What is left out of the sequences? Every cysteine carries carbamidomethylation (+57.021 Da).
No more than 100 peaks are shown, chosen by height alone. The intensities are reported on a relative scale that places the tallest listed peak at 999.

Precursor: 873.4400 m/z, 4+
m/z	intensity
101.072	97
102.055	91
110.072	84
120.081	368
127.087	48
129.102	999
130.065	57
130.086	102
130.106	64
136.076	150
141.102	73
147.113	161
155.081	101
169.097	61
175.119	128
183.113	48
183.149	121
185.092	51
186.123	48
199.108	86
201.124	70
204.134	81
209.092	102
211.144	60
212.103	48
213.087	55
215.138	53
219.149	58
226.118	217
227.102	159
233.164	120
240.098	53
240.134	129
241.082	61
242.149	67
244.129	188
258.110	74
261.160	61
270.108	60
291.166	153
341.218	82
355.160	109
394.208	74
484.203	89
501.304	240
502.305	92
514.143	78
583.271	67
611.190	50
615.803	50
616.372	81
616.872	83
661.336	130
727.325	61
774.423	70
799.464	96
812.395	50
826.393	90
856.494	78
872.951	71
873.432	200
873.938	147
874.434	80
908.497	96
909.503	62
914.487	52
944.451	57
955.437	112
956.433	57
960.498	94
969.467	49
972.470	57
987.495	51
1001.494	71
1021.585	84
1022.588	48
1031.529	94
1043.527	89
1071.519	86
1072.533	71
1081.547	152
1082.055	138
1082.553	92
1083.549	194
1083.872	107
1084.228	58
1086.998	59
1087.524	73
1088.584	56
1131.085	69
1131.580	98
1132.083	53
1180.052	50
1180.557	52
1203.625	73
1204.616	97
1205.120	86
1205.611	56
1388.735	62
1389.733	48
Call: KDPEQEVEKFVTSNTQELGKDKWLCPLSGK
Match confidence: confident
Mods: only the fixed ones
Formula: C153H244N40O51S
Calculated mass: 3489.7450 Da
Precursor mass error: -4.0 ppm
Bond coverage: 17 of 29
Protein match: Serrate RNA effector molecule homolog (SRRT, Q9BXP5)
Position in protein: 691-720
Organism: Homo sapiens
Measured neutral mass: 3489.731 Da
Explained peaks: y1-H2O (129.102); F immonium (120.081); y5 (501.304); b2-H2O (226.118); b2 (244.129); y1 (147.113); b2-NH3 (227.102); y3 (291.166); y19²⁺ (1081.547); y19²⁺ M+1 (1082.055); y6 (661.336); b8 (955.437); b6-H2O²⁺ (355.160); y1-NH3 (130.086); y20²⁺ M+1 (1131.580); y21²⁺ (1204.616); Q immonium (101.072); y8 (960.498); y5 M+1 (502.305); y19²⁺ M+2 (1082.553); E immonium (102.055); b7 (826.393); internal PEQE (484.203); b19-H2O²⁺ (1071.519); y21²⁺ M+1 (1205.120); y2 (204.134); y10 (1203.625); y7 (774.423); y20²⁺ (1131.085); y5-H2O²⁺ (242.149); internal PEQEV (583.271); y1-H2O M+1 (130.106); y12 (1388.735); b6 (727.325); b8 M+1 (956.433); y9 (1088.584); y20²⁺ M+2 (1132.083); b10²⁺ (615.803); y2-H2O (186.123); y12 M+1 (1389.733)

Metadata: The sample was sourced from Homo sapiens. Sample conditions: material: peripheral blood mononuclear cells; treatment: untreated control; extract: nuclear proteins; method: Q Exactive LC-MS/MS. The digestion used trypsin. Fragmentation was done with HCD.